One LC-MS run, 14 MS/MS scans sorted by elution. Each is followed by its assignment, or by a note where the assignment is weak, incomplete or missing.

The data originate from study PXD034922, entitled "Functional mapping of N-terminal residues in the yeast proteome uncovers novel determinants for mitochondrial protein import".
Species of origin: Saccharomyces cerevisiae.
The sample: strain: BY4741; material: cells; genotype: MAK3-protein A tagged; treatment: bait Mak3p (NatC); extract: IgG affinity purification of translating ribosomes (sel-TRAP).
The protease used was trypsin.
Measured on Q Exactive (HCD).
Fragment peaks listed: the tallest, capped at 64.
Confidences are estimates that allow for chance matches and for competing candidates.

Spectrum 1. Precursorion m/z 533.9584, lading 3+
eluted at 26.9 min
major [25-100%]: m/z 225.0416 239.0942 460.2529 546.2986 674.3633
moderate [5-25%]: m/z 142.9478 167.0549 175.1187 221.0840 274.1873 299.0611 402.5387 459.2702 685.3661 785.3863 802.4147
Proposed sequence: KPSFPQLQQSANVR
Estimated probability: 99%
Peak identities:
ion	m/z
y6+	674.3633
y5+	546.2986
b4+	460.2529
b6+	685.3661
y7+	802.4147
y7-NH3+	785.3863
y4+	459.2702
y1+	175.1187
y2+	274.1873

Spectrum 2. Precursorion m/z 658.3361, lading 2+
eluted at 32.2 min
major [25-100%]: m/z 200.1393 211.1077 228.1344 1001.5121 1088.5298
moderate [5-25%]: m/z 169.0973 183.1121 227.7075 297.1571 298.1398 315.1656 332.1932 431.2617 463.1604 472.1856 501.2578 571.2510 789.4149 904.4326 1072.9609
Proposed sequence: NLSPDMQVVANK
Estimated probability: 90%
Peak identities:
ion	m/z
b2+	228.1344
a2+	200.1393
y9+	1001.5121
b2-NH3+	211.1077
y10+	1088.5298
b3+	315.1656
y9++	501.2578
b3-NH3+	298.1398
y3+	332.1932
y4+	431.2617
internal PDMQ	472.1856
internal PDMQV	571.2510
b3-H2O+	297.1571

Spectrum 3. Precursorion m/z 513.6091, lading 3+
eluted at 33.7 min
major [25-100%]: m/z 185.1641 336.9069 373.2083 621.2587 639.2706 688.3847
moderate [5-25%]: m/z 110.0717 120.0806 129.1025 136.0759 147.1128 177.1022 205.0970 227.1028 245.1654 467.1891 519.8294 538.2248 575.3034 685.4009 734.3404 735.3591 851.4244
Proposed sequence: DVHDATIVITTPEK
Estimated probability: 99%
Peak identities:
ion	m/z
y3+	373.2083
b6-H2O+	621.2587
b6+	639.2706
y6+	688.3847
y5+	575.3034
y1+	147.1128
b7-H2O+	734.3404
H immonium	110.0717
b4+	467.1891
internal PE	227.1028
b5+	538.2248
y1-H2O+	129.1025
b8+	851.4244

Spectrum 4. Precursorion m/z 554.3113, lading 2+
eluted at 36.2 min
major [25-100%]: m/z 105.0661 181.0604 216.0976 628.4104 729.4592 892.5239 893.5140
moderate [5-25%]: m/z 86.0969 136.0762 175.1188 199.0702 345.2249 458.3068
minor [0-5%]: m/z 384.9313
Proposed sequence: SQYTGLLVAR
Estimated probability: 99%
Peak identities:
ion	m/z
y8+	892.5239
b2+	216.0976
y7+	729.4592
y6+	628.4104
L/I immonium	86.0969
y4+	458.3068
b2-NH3+	199.0702
Y immonium	136.0762
y1+	175.1188
y3+	345.2249

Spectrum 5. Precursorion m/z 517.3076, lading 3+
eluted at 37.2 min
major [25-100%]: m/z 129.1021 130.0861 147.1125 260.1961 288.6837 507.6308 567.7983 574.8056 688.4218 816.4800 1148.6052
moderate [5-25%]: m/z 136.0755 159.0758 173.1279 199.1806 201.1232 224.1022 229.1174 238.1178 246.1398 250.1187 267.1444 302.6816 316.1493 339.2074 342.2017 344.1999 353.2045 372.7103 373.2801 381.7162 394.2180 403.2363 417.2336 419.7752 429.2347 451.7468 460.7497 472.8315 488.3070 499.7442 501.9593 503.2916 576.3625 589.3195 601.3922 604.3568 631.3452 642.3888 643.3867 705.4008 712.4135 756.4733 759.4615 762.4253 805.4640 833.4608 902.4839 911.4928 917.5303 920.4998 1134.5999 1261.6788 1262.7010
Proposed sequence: LKHPESLSLEIKR
Estimated probability: 35%
Peak identities:
ion	m/z
b10+	1134.5999
b9++	503.2916
b7++	403.2363
b7+	805.4640

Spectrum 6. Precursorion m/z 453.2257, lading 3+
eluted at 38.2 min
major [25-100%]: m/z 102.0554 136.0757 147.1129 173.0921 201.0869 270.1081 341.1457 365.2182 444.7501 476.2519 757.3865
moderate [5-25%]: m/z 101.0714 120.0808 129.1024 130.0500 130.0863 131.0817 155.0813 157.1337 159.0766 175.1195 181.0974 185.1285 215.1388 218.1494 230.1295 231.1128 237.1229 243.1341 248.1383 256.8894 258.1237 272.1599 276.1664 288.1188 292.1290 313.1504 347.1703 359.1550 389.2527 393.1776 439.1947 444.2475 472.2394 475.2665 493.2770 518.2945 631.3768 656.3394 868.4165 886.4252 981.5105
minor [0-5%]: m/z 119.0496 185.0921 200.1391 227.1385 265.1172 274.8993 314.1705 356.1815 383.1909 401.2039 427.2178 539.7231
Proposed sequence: AESALETYQFAK
Estimated probability: 99%
Peak identities:
ion	m/z
Y immonium	136.0757
E immonium	102.0554
a2+	173.0921
y3+	365.2182
b2+	201.0869
y1+	147.1129
b3-H2O+	270.1081
y6+	757.3865
b4-H2O+	341.1457
y4-NH3+	476.2519
y4+	493.2770
y5+	656.3394
internal YQ	292.1290
y2+	218.1494
internal TY-CO	237.1229
y1-H2O+	129.1024
y7-H2O+	868.4165
internal SA-CO	131.0817
F immonium	120.0808
b3+	288.1188
y1-NH3+	130.0863
y4-H2O+	475.2665
internal LE	243.1341
internal SA	159.0766
Q immonium	101.0714
b4+	359.1550
internal AL-CO	157.1337
internal TYQ	393.1776
internal SAL	272.1599
y8-H2O+	981.5105
internal AL	185.1285
internal QFA	347.1703
y7+	886.4252
b5+	472.2394
internal YQF	439.1947
internal LE-CO	215.1388
a5+	444.2475
internal TY	265.1172
y2-H2O+	200.1391
internal ESAL	401.2039
internal ALE	314.1705

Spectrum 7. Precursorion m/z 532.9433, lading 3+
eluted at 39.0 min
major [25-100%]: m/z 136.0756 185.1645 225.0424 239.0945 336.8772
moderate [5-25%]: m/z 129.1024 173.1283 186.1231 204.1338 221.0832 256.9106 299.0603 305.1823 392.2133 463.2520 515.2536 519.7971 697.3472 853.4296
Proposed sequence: EDDKLVSLYAASTGK
Estimated probability: 90%
Peak identities:
ion	m/z
Y immonium	136.0756
y7+	697.3472
y2+	204.1338
y5+	463.2520
y4+	392.2133
y2-H2O+	186.1231
y3+	305.1823
y1-H2O+	129.1024

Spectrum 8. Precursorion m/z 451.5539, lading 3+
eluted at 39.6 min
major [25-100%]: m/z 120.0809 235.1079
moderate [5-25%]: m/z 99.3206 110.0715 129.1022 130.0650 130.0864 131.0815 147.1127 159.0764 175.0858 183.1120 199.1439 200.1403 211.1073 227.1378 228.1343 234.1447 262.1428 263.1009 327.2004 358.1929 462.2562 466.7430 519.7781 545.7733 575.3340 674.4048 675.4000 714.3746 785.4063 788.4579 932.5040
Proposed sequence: DFSAFAHETISK
Estimated probability: 99%
Peak identities:
ion	m/z
a2+	235.1079
F immonium	120.0809
y1+	147.1127
y2+	234.1447
y1-H2O+	129.1022
y6+	714.3746
y1-NH3+	130.0864
H immonium	110.0715
y7+	785.4063
y8++	466.7430
y10++	545.7733
internal SA-CO	131.0815
b2+	263.1009
internal SA	159.0764

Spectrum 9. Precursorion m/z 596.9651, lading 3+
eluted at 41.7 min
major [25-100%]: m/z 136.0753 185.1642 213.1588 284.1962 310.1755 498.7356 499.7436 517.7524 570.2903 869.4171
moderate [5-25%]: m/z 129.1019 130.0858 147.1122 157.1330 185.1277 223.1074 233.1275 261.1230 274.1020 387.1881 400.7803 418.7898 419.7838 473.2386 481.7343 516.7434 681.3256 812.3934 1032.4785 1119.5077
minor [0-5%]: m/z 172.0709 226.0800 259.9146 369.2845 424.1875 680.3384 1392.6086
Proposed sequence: LVAISDASYGNQPYYK
Estimated probability: 50%
Could also be: IVAISDASYGNQPYYK (50%)
Peak identities (top candidate):
ion	m/z
Y immonium	136.0753
y4+	570.2903
a2+	185.1642
y7+	869.4171
b2+	213.1588
y2+	310.1755
b3+	284.1962
y8++	516.7434
y1+	147.1122
internal AI-CO	157.1330
y6+	812.3934
internal PY-CO	233.1275
y8+	1032.4785
internal SDA	274.1020
internal PY	261.1230
y9+	1119.5077
internal AI	185.1277
y1-NH3+	130.0858
y3+	473.2386
y5-NH3+	681.3256
internal AISD	387.1881
y1-H2O+	129.1019
y12+	1392.6086
internal PYY	424.1875
internal GN	172.0709

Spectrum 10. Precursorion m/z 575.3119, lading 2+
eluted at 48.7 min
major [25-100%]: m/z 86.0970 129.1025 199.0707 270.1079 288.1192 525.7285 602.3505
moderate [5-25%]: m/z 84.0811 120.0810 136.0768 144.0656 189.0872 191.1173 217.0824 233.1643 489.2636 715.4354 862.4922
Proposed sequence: DTAFIINVEK
Estimated probability: 99%
Peak identities:
ion	m/z
b2-H2O+	199.0707
y5+	602.3505
y1-H2O+	129.1025
L/I immonium	86.0970
b3-H2O+	270.1079
b3+	288.1192
F immonium	120.0810
y6+	715.4354
a2+	189.0872
y4+	489.2636
b2+	217.0824
K-NH3 immonium	84.0811

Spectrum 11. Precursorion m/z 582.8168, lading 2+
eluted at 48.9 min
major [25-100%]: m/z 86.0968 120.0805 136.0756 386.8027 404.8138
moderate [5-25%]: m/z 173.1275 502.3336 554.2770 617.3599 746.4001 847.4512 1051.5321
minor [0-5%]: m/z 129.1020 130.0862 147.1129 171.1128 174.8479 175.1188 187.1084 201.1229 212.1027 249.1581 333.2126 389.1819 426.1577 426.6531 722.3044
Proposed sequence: IGFTEDLITR
Estimated probability: 99%
Peak identities:
ion	m/z
L/I immonium	86.0968
F immonium	120.0805
y9+	1051.5321
y7+	847.4512
y6+	746.4001
y5+	617.3599
y4+	502.3336
b2+	171.1128
y1+	175.1188

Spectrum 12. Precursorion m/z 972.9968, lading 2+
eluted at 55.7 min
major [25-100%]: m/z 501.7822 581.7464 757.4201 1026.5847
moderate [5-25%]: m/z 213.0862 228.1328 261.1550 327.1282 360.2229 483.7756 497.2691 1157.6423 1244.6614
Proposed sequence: INPDNFSMGIVPNSVVNK
Estimated probability: 90%
Peak identities:
ion	m/z
y7+	757.4201
y10+	1026.5847
y12+	1244.6614
internal NPD	327.1282
y11+	1157.6423
internal PNSVV	497.2691
y3+	360.2229
y2+	261.1550
b2+	228.1328
internal PD	213.0862

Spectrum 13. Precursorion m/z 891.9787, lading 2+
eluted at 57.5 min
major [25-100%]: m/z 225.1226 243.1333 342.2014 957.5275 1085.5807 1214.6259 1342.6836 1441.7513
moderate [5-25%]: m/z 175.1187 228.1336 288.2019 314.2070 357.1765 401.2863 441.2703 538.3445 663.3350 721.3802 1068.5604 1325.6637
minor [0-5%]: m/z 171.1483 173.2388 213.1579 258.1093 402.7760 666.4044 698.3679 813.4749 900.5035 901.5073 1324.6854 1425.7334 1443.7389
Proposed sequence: (ac)-SLVVQEQGSFQHILR
Estimated probability: 99%
Peak identities:
ion	m/z
b3+	342.2014
b2-H2O+	225.1226
b2+	243.1333
y11+	1342.6836
y8+	957.5275
y10+	1214.6259
y12+	1441.7513
y9+	1085.5807
b4+	441.2703
a3+	314.2070
y1+	175.1187
y11-NH3+	1325.6637
y4+	538.3445
y2+	288.2019
internal VQ	228.1336
y3+	401.2863
y12++	721.3802
internal VQE	357.1765
y11-NH3++	663.3350
y9-NH3+	1068.5604
y6+	813.4749
y5+	666.4044
y7+	900.5035
b6+	698.3679
internal QE	258.1093
internal LV	213.1579

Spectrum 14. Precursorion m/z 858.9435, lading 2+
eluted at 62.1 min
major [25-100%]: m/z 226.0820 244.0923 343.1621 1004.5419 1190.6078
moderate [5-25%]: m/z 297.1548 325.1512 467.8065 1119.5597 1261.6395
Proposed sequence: ENVLAADPLSNDALFK
Estimated probability: 90%
Peak identities:
ion	m/z
y9+	1004.5419
b2+	244.0923
b3+	343.1621
b2-H2O+	226.0820
y11+	1190.6078
y10+	1119.5597
b3-H2O+	325.1512
y12+	1261.6395